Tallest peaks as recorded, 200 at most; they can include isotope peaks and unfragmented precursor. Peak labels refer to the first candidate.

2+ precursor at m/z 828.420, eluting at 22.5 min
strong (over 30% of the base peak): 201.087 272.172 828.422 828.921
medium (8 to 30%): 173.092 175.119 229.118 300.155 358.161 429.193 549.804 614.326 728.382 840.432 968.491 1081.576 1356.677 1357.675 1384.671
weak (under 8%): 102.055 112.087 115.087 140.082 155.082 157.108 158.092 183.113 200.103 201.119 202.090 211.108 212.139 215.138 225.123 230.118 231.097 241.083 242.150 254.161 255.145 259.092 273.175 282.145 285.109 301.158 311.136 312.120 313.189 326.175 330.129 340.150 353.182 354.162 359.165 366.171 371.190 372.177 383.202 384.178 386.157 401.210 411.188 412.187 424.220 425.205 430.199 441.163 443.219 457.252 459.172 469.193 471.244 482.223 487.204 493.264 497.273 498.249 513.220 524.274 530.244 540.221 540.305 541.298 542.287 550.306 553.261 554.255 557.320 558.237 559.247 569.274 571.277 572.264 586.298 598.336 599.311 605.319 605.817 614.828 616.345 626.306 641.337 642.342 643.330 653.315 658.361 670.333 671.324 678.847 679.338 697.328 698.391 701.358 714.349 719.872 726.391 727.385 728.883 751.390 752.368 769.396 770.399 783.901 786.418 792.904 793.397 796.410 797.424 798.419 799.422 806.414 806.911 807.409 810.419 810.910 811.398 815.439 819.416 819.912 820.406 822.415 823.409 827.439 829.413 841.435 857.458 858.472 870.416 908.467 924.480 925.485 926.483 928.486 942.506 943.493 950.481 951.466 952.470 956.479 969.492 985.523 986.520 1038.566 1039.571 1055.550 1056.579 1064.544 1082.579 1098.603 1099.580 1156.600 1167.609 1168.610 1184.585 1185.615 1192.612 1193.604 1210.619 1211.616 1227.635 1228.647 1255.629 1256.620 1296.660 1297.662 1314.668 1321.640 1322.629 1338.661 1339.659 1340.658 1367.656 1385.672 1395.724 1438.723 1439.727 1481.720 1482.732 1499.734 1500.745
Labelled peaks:
175.119 → y1 +R
272.172 → y2 +P
401.210 → y3 +E
557.320 → y4 +R
658.361 → y5 +T
786.418 → y6 +Q
857.458 → y7 +A
985.523 → y8 +Q
493.264 → y8 2+
1098.603 → y9 +L
549.804 → y9 2+
1227.635 → y10 +E
614.326 → y10 2+
1356.677 → y11 +E
678.847 → y11 2+
728.382 → y12 2+ +V
792.904 → y13 2+ +E
201.087 → b2 +AE
300.155 → b3 +V
429.193 → b4 +E
558.237 → b5 +E
671.324 → b6 +L
870.416 → b8 +QA
1255.629 → b11 +QTR
1384.671 → b12 +E
1481.720 → b13 +P
157.108 → y1-H2O
158.092 → y1-NH3
254.161 → y2-H2O
255.145 → y2-NH3
383.202 → y3-H2O
641.337 → y5-NH3
769.396 → y6-NH3
840.432 → y7-NH3
968.491 → y8-NH3
1081.576 → y9-NH3
1210.619 → y10-NH3
605.319 → y10-H2O 2+
1339.659 → y11-NH3
670.333 → y11-NH3 2+
1438.723 → y12-NH3
719.872 → y12-NH3 2+
783.901 → y13-H2O 2+
282.145 → b3-H2O
411.188 → b4-H2O
653.315 → b6-H2O
1367.656 → b12-NH3
173.092 → a2
530.244 → a5
643.330 → a6
819.416 → parent-H2O 2+
819.912 → parent-NH3 2+
828.422 → parent 2+
200.103 → internal QA
211.108 → internal EV-H2O
229.118 → internal EV
231.097 → internal EE-CO
241.083 → internal EE-H2O
242.150 → internal LQ
259.092 → internal EE
313.189 → internal LQA
340.150 → internal EVE-H2O
353.182 → internal ELQ-H2O
358.161 → internal EVE
371.190 → internal ELQ
372.177 → internal EEL
457.252 → internal AQTR
471.244 → internal VEEL
487.204 → internal EVEE
102.055 → immonium E
112.087 → immonium R-NH3
202.090 → b2 13C
273.175 → y2 13C
301.158 → b3 13C
359.165 → internal EVE 13C
430.199 → b4 13C
550.306 → y9 2+ 13C
605.817 → y10-H2O 2+ 13C
614.828 → y10 2+ 13C
642.342 → y5-NH3 13C
728.883 → y12 2+ 13C
770.399 → y6-NH3 13C
820.406 → parent-NH3 2+ 13C
828.921 → parent 2+ 13C
841.435 → y7-NH3 13C
969.492 → y8-NH3 13C
986.520 → y8 13C
1082.579 → y9-NH3 13C
1211.616 → y10-NH3 13C
1228.647 → y10 13C
1340.658 → y11-NH3 13C
1357.675 → y11 13C
1385.672 → b12 13C
1439.727 → y12-NH3 13C
1482.732 → b13 13C
Call: AEVEELQAQTREPR
Conf.: almost certain, 99%
Mods: none
Formula: C68H114N22O26
Monoisotopic mass: 1654.8275 Da
Intensity explained: 82%
Precursor neutral mass: 1654.825 Da
Order not fixed by the main ion series: none

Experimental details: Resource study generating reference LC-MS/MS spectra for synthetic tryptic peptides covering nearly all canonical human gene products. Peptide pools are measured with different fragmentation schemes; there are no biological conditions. Experimental condition: run type: standard. The data were collected using HCD fragmentation. The peptides are synthetic standards.